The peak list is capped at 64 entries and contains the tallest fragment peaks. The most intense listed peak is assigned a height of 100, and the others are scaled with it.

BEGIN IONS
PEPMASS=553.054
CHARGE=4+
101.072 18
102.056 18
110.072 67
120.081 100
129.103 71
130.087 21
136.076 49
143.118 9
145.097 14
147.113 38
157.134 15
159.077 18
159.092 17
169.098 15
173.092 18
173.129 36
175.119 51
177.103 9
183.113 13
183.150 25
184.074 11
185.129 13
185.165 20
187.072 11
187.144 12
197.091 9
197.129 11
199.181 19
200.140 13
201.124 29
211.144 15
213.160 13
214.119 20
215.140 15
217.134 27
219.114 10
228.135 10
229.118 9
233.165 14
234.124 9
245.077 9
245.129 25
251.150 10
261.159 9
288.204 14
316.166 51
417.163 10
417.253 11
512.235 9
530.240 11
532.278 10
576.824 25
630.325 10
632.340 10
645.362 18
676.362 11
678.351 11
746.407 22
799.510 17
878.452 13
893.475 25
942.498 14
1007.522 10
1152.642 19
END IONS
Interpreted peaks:
102.056	immonium E
110.072	immonium H
120.081	immonium F
129.103	y1-H2O
130.087	y1-NH3
145.097	a2
147.113	y1
173.092	b2
316.166	internal-PFA
417.163	b4
512.235	b5-H2O
530.240	b5
576.824	y10++
942.498	y8
1152.642	y10
Putative peptide: TAEDLVPFALPLADDKTHKK (0.90)
Modified residues: none | Chemical formula: C100H161N25O31 | Source protein: H/ACA ribonucleoprotein complex subunit 2 (NCU08951, Q1K6L4) | Position in protein: 69-88 | Protein's organism: Neurospora crassa | Observed mass: 2208.187 Da

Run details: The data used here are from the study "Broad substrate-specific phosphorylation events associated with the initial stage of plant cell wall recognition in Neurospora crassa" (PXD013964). Derived from Neurospora crassa. Sample conditions: strain: FGSC 2489; genotype: wild type; medium: Vogel's salts, pre-grown on 2% sucrose; treatment: D-galacturonic acid + L-rhamnose; dose: 1 mM each; time: 2 minute. The protein sample was treated with trypsin for digestion. Instrument for these spectra: Q Exactive.